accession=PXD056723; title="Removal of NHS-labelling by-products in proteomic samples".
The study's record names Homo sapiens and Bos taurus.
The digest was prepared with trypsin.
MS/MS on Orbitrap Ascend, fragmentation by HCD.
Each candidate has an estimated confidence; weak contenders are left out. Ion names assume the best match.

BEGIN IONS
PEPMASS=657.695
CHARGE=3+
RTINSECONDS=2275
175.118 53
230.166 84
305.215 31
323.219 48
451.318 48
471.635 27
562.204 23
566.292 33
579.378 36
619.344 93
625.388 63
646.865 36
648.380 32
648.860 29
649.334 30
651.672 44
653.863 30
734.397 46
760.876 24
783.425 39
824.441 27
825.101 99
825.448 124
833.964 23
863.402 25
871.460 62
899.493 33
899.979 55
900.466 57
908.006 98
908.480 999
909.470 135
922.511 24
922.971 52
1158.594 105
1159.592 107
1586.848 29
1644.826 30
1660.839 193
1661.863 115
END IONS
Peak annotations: 451.318: y1+; 579.378: y2+; 619.344: y7++; 783.425: y10++; 734.397: b4+; 760.876: b10++; 305.215: intact tag
Ranked matches: {"[TMTpro]-TQAEEREMIQK[TMTpro]": "90%"}
Molecular formula: C71[13C]14H145N19[15N]4O27S; Calculated monoisotopic mass: 1970.0752 Da; Backbone bonds with an ion: 4 of 10